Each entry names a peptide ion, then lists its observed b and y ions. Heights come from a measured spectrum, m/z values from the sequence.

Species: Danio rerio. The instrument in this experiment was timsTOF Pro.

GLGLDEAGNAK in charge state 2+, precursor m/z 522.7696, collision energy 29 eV
218.150 7 y2
228.134 10 b3
332.193 6 y3
341.218 11 b4
389.214 18 y4
456.245 11 b5
460.251 28 y5
589.294 38 y6
656.325 2 b7
704.321 100 y7
817.405 18 y8
874.427 28 y9

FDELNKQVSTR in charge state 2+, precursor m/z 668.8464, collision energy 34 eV
263.103 40 b2
363.199 100 y3
392.145 62 b3
462.267 32 y4
505.229 32 b4
590.326 77 y5
619.272 60 b5
718.421 52 y6
832.464 89 y7
875.426 74 b7
945.548 29 y8
1074.590 31 y9
1189.617 35 y10

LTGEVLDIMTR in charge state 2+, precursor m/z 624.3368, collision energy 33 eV
276.167 100 y2
401.203 34 b4
407.207 9 y3
500.271 53 b5
520.291 47 y4
613.356 63 b6
635.318 84 y5
728.383 24 b7
748.402 62 y6
847.471 9 y7
976.513 19 y8
1033.535 50 y9
1134.582 41 y10

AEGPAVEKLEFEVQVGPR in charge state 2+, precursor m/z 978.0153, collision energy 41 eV
258.108 59 b3
329.193 22 y3
355.161 54 b4
426.198 60 b5
428.262 39 y4
525.267 53 b6
556.320 80 y5
654.309 28 b7
655.389 48 y6
782.404 43 b8
784.431 12 y7
895.488 12 b9
931.500 100 y8
1024.531 12 b10
1060.542 39 y9
1173.626 40 y10
1301.721 13 y11

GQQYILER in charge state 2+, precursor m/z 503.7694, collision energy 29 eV
304.162 11 y2
314.146 12 b3
417.246 39 y3
477.209 11 b4
530.330 100 y4
693.393 28 y5
703.377 5 b6
821.452 53 y6
832.420 6 b7

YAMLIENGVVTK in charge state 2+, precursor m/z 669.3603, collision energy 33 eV
235.108 30 b2
347.229 52 y3
366.148 80 b3
446.297 14 y4
479.232 31 b4
503.319 22 y5
592.316 5 b5
617.362 46 y6
721.359 12 b6
746.404 42 y7
835.402 11 b7
859.488 84 y8
972.572 100 y9
1103.613 29 y10
1174.650 5 y11

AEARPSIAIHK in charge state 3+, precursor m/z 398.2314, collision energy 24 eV
272.124 6 b3
284.172 44 y2
291.192 6 y5 2+
306.659 12 b6 2+
363.201 7 b7 2+
383.235 8 y7 2+
397.256 28 y3
398.719 12 b8 2+
428.225 14 b4
461.285 11 y8 2+
468.293 28 y4
496.804 100 y9 2+
525.278 20 b5
561.325 38 y10 2+
581.377 12 y5
612.310 26 b6
668.409 7 y6
725.394 47 b7
765.462 18 y7
796.431 11 b8
909.515 11 b9
921.563 1 y8
992.600 5 y9

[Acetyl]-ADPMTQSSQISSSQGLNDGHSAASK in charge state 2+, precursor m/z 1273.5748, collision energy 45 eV
305.182 57 y3
457.175 40 b4
558.223 100 b5
600.310 53 y6
657.331 41 y7
772.358 51 y8
773.313 57 b7
1056.507 32 y11
1275.552 56 b12

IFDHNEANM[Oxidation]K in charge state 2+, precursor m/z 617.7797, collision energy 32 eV
261.160 60 b2
294.148 59 y2
376.187 65 b3
408.191 100 y3
479.228 63 y4
513.246 79 b4
608.271 49 y5
722.314 90 y6
756.331 78 b6
827.368 65 b7
859.373 59 y7
941.411 29 b8
974.400 62 y8
1121.468 14 y9

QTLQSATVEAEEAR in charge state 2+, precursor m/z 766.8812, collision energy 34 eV
230.114 68 b2
246.156 34 y2
343.198 98 b3
375.199 65 y3
471.256 71 b4
504.241 65 y4
558.288 49 b5
575.278 100 y5
629.325 35 b6
704.321 75 y6
730.373 15 b7
803.389 62 y7
904.437 89 y8
958.484 31 b9
975.474 35 y9
1029.521 71 b10
1062.506 42 y10
1190.565 14 y11
1303.649 49 y12

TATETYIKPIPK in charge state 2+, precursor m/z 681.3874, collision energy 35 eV
244.166 54 y2
274.140 61 b3
357.250 32 y3
403.182 100 b4
454.302 63 y4
504.230 26 b5
582.397 68 y5
667.293 57 b6
695.481 32 y6
780.377 67 b7
858.545 59 y7
908.472 12 b8
959.592 68 y8
1005.525 50 b9
1088.635 30 y9
1118.609 28 b10
1189.683 49 y10

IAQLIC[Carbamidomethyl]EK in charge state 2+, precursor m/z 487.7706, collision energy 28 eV
313.187 26 b3
426.271 11 b4
436.186 100 y3
549.270 28 y4
662.354 28 y5
790.413 12 y6
861.450 13 y7